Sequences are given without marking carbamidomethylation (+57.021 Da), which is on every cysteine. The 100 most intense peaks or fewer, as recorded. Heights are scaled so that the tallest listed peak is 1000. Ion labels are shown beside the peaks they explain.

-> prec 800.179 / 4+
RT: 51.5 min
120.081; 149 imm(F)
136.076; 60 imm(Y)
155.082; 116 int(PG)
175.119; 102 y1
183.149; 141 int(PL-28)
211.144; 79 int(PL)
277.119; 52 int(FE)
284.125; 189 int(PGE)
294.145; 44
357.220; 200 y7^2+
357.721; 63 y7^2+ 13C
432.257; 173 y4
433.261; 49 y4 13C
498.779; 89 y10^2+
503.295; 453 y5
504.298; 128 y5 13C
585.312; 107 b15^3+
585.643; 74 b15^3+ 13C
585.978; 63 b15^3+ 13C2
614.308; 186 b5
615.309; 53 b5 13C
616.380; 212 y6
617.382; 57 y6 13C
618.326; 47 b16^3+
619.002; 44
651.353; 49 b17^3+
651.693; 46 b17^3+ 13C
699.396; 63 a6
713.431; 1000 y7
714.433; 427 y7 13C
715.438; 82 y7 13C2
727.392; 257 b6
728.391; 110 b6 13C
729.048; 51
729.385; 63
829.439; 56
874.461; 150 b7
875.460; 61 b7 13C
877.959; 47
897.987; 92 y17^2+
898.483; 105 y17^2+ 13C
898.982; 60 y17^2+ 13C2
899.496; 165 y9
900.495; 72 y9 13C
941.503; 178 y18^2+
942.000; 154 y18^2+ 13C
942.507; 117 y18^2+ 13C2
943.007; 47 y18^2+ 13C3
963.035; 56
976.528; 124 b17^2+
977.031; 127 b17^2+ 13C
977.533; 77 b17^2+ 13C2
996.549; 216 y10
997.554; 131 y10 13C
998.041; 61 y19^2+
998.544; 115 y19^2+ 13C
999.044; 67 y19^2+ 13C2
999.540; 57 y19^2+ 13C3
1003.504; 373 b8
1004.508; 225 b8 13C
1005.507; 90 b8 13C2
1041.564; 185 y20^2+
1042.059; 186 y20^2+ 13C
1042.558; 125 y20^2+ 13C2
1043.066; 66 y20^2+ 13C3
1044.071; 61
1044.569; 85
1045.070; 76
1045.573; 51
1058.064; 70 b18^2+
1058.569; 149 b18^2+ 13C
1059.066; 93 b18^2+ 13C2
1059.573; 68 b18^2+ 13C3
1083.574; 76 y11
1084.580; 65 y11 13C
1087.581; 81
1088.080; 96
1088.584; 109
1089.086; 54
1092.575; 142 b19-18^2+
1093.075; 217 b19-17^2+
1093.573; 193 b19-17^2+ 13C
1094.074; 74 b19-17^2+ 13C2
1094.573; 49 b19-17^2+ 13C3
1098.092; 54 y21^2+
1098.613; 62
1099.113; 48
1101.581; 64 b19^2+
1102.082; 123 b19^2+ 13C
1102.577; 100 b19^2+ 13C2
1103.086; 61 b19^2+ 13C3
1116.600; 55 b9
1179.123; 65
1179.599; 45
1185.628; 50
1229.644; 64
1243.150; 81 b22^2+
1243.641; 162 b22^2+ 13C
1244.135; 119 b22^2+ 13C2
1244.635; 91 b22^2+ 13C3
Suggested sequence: (ac)-MGRVQLFEISLSHGRVVYSPGEPLAGTVR, confident
Mods: acetylation on the N-terminus
Chemical formula: C142H229N41O41S
Explained intensity: 89%
Bonds covered: 19 of 28
Neutral mass: 3196.687 Da
Order not fixed by the main ion series: M1-Q5, H13-R15, G21-E22, G26-V28

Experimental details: The sample material stems from Homo sapiens. Enzymatic digestion was performed using trypsin. The method of fragmentation was HCD.